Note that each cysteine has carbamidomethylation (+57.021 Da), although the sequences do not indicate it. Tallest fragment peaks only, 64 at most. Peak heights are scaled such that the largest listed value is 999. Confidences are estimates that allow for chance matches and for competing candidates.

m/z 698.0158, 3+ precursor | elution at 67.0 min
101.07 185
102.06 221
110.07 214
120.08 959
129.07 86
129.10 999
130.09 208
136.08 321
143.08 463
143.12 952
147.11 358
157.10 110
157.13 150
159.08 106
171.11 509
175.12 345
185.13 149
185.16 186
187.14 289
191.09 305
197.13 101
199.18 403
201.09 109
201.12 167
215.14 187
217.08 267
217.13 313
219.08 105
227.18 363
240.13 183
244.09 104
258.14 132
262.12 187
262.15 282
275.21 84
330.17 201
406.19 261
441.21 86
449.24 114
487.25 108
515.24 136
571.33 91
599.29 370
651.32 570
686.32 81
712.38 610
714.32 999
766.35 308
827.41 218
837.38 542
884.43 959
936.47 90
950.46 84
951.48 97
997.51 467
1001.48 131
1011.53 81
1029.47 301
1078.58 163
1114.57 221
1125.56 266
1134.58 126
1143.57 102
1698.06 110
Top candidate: DADRAGQPFALLADFNGSAR
Assignment confidence: probable
Calculated mass: 2091.0134 Da
Precursor error: +5.8 ppm
Explained intensity: 29%
Bonds covered: 9 of 19
Measured neutral mass: 2091.026 Da
Peak identities: 101.07 -> immonium Q, 120.08 -> immonium F, 159.08 -> a2, 175.12 -> y1, 406.19 -> b8 2+, 515.24 -> b10 2+, 651.32 -> y6, 686.32 -> a7, 714.32 -> b7, 766.35 -> y7, 837.38 -> y8, 950.46 -> y9, 1001.48 -> a10, 1029.47 -> b10, 1134.58 -> y11

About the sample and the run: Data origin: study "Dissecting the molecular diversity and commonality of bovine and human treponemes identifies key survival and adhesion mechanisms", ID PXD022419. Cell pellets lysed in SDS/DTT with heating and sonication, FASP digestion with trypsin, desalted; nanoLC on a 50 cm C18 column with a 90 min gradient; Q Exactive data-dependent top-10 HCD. Sample details: material: cell pellet. Digestion was done with trypsin. Analysis was carried out on Q Exactive.